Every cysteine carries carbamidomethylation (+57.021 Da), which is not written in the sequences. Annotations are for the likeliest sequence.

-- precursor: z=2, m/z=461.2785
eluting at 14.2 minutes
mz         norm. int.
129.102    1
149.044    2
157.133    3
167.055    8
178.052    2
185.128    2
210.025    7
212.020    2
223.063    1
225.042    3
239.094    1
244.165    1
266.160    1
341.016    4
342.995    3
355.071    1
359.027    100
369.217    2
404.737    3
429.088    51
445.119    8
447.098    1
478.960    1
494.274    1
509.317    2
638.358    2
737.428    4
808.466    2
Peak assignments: 244.165 y2 +PK, 509.317 y4 +HK, 638.358 y5 +E, 737.428 y6 +V, 369.217 y6^2, 808.466 y7 +A, 404.737 y7^2, 185.128 b2 +LA, 129.102 y1-H2O, 157.133 a2
Possible peptides:
1) LAVEHKPK: good
Elemental formula: C42H72N12O11 | Precursor mass error: -2.1 ppm | Share of listed intensity explained: 10% | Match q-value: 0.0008 | Precursor neutral mass: 920.542 Da | Order taken from the database: H5-K6, P7-K8

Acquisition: Protease used: trypsin. Recorded with HCD fragmentation (instrument: LTQ Orbitrap Elite).